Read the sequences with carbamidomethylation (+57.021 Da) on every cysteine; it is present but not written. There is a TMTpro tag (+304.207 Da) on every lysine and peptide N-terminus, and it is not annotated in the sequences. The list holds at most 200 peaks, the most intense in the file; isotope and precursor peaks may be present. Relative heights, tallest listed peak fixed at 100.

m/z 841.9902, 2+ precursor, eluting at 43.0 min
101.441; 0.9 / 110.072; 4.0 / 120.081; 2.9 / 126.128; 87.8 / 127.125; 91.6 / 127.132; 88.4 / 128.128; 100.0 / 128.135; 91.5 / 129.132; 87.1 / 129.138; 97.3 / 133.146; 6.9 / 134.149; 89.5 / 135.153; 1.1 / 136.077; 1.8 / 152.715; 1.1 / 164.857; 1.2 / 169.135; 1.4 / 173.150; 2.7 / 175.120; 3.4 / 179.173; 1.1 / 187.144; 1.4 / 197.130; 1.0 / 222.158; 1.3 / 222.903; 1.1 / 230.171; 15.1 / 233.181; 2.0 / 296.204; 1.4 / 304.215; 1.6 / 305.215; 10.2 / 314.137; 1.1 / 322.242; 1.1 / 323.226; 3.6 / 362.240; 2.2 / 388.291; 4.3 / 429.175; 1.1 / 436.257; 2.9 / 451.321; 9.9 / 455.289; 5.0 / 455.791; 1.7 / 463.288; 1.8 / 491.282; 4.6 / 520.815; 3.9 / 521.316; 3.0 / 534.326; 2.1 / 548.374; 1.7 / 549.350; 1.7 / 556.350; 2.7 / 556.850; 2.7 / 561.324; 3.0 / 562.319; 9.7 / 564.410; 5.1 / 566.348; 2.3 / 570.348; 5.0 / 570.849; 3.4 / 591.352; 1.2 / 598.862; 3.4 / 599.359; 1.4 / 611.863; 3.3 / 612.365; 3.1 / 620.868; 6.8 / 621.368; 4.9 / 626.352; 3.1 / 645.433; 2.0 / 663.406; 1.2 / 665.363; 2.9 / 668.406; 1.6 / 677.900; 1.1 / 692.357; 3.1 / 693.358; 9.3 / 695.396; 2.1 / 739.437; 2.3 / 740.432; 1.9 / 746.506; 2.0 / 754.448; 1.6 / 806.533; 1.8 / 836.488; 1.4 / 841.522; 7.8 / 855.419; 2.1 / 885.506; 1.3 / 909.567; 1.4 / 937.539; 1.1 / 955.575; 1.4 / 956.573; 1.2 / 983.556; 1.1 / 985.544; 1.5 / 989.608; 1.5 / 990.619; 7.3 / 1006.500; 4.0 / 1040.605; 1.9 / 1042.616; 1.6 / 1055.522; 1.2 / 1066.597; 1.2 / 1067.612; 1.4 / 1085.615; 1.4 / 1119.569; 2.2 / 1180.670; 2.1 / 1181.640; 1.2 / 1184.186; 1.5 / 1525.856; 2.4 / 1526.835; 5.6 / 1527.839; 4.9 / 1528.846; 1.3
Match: GEAMPSELKL
Certainty: 0.99
Precursor error: +5.3 ppm
Intensity explained: 80%
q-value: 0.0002
From protein: Glyoxylate reductase/hydroxypyruvate reductase (Grhpr, Q91Z53)
Residues: 319-328
Taxon: Mus musculus
Residues the ladder does not order: P5-S6, K9-L10
Peak identities: 126.128 -> reporter | 127.125 -> reporter | 127.132 -> reporter | 128.128 -> reporter | 128.135 -> reporter | 129.132 -> reporter | 129.138 -> reporter | 133.146 -> reporter | 134.149 -> reporter | 135.153 -> reporter | 305.215 -> whole tag | 314.137 -> int. PSE | 362.240 -> b1 | 463.288 -> a2 | 491.282 -> b2 | 534.326 -> a3 | 562.319 -> b3 | 564.410 -> y2 | 665.363 -> a4 | 693.358 -> b4 | 806.533 -> y4 | 990.619 -> y6 | 1006.500 -> b7 | 1119.569 -> b8

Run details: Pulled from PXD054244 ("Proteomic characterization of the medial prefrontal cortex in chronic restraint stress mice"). Sample: Mus musculus. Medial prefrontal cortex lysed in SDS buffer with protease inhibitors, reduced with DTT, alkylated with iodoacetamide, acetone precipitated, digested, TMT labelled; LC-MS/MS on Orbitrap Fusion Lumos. Sample details: material: medial prefrontal cortex. Cleavage enzyme: trypsin. Measured on Orbitrap Fusion Lumos.